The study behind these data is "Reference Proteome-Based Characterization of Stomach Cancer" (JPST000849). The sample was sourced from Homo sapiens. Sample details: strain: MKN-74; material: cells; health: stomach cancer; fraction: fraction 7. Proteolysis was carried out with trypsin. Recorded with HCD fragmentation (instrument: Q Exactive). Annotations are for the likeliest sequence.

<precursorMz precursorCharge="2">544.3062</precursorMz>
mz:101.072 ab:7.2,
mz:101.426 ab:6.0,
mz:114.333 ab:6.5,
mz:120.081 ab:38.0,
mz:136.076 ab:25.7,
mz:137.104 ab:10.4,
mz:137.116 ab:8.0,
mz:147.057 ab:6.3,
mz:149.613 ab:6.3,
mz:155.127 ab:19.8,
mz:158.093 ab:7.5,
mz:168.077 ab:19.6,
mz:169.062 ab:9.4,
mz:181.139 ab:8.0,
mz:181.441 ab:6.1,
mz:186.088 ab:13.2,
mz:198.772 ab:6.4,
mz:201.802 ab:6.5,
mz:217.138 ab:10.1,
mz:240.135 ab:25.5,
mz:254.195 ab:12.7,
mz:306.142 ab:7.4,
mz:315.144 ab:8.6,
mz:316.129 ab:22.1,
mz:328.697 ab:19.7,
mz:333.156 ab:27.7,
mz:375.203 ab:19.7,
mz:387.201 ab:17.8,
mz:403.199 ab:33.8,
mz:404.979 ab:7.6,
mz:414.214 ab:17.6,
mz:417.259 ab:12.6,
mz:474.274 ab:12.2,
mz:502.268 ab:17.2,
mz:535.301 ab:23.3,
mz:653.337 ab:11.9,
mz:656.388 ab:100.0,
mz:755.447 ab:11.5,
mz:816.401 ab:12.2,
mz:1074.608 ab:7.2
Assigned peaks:
a1 101.072
imm. F 120.081
imm. Y 136.076
y1-18 137.116
y1 155.127
a2 158.093
b2-18 168.077
b2-17 169.062
b2 186.088
internal-PAA 240.135
y2 254.195
b3-18 315.144
b3-17 316.129
y6^2 328.697
b3 333.156
internal-PAAY 403.199
b4-18 414.214
y3 417.259
internal-PAAYV 502.268
p-18^2 535.301
b7-18 653.337
y6 656.388
y7 755.447
b8-18 816.401
Candidate sequences:
1. QGFVPAAYVK[Label:13C(6)15N(2)] (0.99)
Molecular formula: C46[13C]6H78N10[15N]2O13 | Calculated mass: 1086.5953 Da | Error: +2.3 ppm | Matched intensity: 78% | Cleavages seen: 6 of 9 | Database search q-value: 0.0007 | Protein match: Spectrin alpha chain, non-erythrocytic 1 (SPTAN1, Q13813) | Position in protein: 1013-1022 | Precursor neutral mass: 1086.598 Da | Order taken from the database: Q1-G2, P5-A7